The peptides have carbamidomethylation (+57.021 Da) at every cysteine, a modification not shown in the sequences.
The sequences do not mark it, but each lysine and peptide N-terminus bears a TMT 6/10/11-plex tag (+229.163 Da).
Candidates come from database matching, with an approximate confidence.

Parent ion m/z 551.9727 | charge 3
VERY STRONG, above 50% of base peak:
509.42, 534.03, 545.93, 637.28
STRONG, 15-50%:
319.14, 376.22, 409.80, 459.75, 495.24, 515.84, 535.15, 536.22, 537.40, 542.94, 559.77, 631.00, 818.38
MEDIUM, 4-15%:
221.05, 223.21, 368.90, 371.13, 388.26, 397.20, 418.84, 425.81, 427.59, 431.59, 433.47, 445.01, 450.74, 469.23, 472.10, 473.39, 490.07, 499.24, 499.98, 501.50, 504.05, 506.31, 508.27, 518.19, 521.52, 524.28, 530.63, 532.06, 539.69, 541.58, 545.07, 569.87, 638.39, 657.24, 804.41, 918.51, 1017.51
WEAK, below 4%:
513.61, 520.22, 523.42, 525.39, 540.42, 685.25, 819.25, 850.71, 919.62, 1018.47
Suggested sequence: GAVAEFGGVTCK
Match probability: 99%
Alternatives: none in contention
Modifications: only the fixed ones; Formula: C67[13C]8H122N16[15N]2O21S; Monoisotopic mass: 1652.8962 Da; Bond coverage: 7 of 11; Taxon: Saccharomyces cerevisiae; Precursor neutral mass: 1652.896 Da
Interpreted peaks: 319.14: y3^2 | 368.90: y4^2 | 376.22: y1 | 397.20: y5^2 | 425.81: y6^2 | 431.59: b7^2 | 459.75: b8^2 | 499.24: y7^2 | 509.42: b9^2 | 518.19: y2-18 | 536.22: y2 | 545.93: prec-18^3 | 559.77: b10^2 | 631.00: b11-18^2 | 637.28: y3 | 638.39: y3 isotope | 657.24: b5 | 804.41: b6 | 918.51: b8 | 919.62: b8 isotope | 1017.51: b9 | 1018.47: b9 isotope

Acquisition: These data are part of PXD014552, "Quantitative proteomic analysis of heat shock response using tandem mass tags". Organism of origin: Saccharomyces cerevisiae. Sample details: run type: fraction series; method: TMT 2-plex, multinotch SPS-MS3, Orbitrap Fusion; fraction: fraction 19. The fragment scans are low resolution (about ±0.5 m/z).